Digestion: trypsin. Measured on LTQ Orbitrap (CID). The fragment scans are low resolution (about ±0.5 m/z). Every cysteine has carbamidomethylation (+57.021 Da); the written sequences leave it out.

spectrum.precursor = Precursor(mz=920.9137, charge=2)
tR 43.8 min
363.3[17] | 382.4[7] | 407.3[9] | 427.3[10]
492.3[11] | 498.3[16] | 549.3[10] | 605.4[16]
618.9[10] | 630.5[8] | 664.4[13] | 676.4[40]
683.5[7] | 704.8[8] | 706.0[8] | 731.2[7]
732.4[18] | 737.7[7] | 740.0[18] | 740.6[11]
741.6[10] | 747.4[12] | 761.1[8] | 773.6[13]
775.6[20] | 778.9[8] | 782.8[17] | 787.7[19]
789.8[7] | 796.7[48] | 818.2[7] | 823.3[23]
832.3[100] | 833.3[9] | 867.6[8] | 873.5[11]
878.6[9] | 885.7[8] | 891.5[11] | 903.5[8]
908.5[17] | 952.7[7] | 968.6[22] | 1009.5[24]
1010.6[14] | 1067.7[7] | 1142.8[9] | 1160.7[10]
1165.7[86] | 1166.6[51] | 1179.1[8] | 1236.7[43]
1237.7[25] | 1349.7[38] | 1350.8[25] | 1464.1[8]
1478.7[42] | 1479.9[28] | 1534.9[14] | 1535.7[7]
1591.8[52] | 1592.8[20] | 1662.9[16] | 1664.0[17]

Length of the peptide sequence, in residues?
17 amino acid residues.

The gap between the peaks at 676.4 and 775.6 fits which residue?
The spacing comes out at 99.2. That corresponds to valine (V), residue mass 99.1.

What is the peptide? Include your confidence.
KYDAADDETGVALELAC
Est. probability: 0.99

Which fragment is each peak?
363.3 is y3+, 407.3 is b3+, 492.3 is y4+, 549.3 is b5+, 605.4 is y5+, 618.9 is b12++, 664.4 is b6+, 676.4 is y6+, 740.0 is b14++, 775.6 is y7+, 796.7 is b15++, 832.3 is b16++ or y8+, 908.5 is b8+, 1009.5 is b9+, 1010.6 is b9+ isotope, 1165.7 is b11+, 1166.6 is b11+ isotope, 1236.7 is b12+, 1237.7 is b12+ isotope, 1349.7 is b13+, 1350.8 is b13+ isotope, 1478.7 is b14+, 1479.9 is b14+ isotope, 1591.8 is b15+, 1592.8 is b15+ isotope, 1662.9 is b16+, 1664.0 is b16+ isotope